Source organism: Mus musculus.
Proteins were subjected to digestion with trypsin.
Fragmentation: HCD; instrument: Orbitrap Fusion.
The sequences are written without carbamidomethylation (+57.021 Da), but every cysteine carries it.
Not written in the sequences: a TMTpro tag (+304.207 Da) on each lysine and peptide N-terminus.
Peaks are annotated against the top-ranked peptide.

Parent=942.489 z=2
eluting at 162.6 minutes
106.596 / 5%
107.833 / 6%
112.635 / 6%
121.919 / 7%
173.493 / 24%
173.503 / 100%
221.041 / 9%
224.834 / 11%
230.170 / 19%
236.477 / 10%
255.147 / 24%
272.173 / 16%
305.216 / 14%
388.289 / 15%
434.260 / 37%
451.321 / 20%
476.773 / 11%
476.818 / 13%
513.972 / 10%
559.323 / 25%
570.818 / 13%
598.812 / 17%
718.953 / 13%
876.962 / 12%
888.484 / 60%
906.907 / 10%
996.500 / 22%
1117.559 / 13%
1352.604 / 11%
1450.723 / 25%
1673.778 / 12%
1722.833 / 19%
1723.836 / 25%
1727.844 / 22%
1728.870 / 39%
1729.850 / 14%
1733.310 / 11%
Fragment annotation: 272.173 = y2 +PR, 559.323 = y5 +SSI, 888.484 = y8 +LSE, 1117.559 = y10 +ND, 1450.723 = y13 +FSV, 434.260 = b1 +E, 996.500 = b6, 255.147 = y2-NH3, 305.216 = intact tag
Ranked matches:
1. EFSVNDLSESSIPR, probability 0.90
Modifications: only the fixed ones | Formula: C75[13C]7H131N19[15N]2O29 | Calculated monoisotopic mass: 1882.9597 Da | Bond coverage: 5 of 13 | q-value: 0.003 | From protein: Motile sperm domain-containing protein 2 (Mospd2, Q9CWP6) | Position in protein: 74-87 | Protein's organism: Mus musculus | Neutral mass: 1882.963 Da